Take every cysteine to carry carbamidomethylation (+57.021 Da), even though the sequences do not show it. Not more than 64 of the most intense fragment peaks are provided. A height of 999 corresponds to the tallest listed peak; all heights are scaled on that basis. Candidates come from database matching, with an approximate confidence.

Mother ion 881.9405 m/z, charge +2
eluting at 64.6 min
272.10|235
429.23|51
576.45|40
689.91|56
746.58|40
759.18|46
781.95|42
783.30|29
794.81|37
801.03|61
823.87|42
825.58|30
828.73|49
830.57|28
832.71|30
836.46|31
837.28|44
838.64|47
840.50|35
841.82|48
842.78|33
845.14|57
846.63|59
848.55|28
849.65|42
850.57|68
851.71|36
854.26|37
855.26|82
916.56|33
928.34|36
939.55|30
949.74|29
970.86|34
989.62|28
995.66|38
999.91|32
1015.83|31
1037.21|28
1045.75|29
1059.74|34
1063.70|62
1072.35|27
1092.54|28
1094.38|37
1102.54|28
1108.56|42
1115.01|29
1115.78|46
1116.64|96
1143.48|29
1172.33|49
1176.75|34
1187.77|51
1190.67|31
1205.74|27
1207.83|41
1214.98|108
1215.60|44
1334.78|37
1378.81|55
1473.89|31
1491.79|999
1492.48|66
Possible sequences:
#1 (+27.99)-SSIIFAGGDKWSVDPR	55%
#2 SS(+27.99)IIFAGGDKWSVDPR	10%
#3 other	35%
Same sequence; the site is what is uncertain.
Observed mass: 1761.866 Da
Annotation (top candidate): 272.10 -> y2, 1116.64 -> y10, 1334.78 -> y12, 429.23 -> b4, 576.45 -> b5, 1190.67 -> b11, 1491.79 -> b14

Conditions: The study's record names Mus musculus and Rattus norvegicus. Recorded for this sample: material: brain membrane fraction; treatment: affinity purification with anti-RTN4R; method: Orbitrap Elite, CID top10. Proteins were cut into peptides with trypsin. MS2 resolution: low (0.5 m/z tolerance).